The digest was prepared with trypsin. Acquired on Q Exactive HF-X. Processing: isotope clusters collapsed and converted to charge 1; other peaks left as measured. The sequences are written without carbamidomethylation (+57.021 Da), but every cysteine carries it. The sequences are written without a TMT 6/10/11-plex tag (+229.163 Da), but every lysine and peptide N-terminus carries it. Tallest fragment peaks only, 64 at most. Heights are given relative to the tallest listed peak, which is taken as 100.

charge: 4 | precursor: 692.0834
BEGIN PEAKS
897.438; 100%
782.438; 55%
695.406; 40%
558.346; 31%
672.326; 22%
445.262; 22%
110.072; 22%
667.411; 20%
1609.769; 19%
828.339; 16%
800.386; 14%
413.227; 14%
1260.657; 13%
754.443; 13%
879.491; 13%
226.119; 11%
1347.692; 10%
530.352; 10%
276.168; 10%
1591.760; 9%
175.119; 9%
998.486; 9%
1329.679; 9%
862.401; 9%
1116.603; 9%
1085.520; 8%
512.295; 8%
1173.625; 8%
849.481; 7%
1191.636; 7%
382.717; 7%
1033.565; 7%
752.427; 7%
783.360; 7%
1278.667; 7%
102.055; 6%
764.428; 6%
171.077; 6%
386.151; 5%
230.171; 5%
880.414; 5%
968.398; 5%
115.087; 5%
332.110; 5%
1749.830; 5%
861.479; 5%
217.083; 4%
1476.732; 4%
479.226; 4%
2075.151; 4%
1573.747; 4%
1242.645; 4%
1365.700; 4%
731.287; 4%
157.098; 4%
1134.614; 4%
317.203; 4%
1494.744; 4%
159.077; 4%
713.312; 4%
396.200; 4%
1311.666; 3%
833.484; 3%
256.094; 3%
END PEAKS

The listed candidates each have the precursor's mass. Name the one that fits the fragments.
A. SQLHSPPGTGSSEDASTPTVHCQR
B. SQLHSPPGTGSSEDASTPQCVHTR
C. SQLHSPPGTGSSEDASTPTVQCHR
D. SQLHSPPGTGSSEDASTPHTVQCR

SQLHSPPGTGSSEDASTPQCVHTR, option B.

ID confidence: 99%
Fragment annotation: 175.119: y1 | 276.168: y2 | 413.227: y3 | 512.295: y4 | 672.326: y5 | 800.386: y6 | 897.438: y7 | 998.486: y8 | 1085.520: y9 | 317.203: b1 | 445.262: b2 | 558.346: b3 | 695.406: b4 | 782.438: b5 | 879.491: b6 | 1033.565: b8 | 1134.614: b9 | 1191.636: b10 | 1278.667: b11 | 1365.700: b12 | 1494.744: b13 | 1609.769: b14 | 396.200: y3-NH3 | 783.360: y6-NH3 | 880.414: y7-NH3 | 764.428: b5-H2O | 382.717: b5-H2O^2 | 861.479: b6-H2O | 1116.603: b9-H2O | 1173.625: b10-H2O | 1260.657: b11-H2O | 1347.692: b12-H2O | 1476.732: b13-H2O | 1591.760: b14-H2O | 1749.830: b16-H2O | 530.352: a3 | 667.411: a4 | 754.443: a5 | 159.077: int(GT) | 217.083: int(SE) | 226.119: int(PQ) | 332.110: int(SED) | 386.151: int(PQC) | 102.055: immonium E | 110.072: immonium H | 230.171: cleaved tag